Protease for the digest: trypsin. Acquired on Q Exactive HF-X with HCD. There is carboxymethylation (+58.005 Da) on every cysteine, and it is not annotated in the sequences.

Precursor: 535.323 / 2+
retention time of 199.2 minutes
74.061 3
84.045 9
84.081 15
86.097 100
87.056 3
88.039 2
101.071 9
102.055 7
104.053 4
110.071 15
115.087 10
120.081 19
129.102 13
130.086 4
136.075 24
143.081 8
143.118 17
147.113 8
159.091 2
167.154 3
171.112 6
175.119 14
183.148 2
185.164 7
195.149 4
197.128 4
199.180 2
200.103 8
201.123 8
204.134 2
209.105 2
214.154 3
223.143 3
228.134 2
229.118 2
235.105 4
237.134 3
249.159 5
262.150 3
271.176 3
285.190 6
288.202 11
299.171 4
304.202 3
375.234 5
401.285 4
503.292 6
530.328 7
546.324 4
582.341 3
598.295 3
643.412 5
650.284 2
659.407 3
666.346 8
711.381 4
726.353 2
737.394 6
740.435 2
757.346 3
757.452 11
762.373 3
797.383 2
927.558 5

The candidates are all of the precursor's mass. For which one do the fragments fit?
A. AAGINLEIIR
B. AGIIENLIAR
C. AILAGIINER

AAGINLEIIR, candidate A. A count of matched b and y ions gives 9 for A, 1 for B and 1 for C.

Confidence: 99%
Matched peaks: 175.12 = y1; 288.20 = y2; 401.29 = y3; 530.33 = y4; 643.41 = y5; 757.45 = y6; 927.56 = y8; 143.08 = b2; 200.10 = b3; 271.18 = y2-NH3; 740.44 = y6-NH3; 115.09 = a2; 84.05 = imm(E-H2O); 86.10 = imm(L/I); 87.06 = imm(N); 102.06 = imm(E)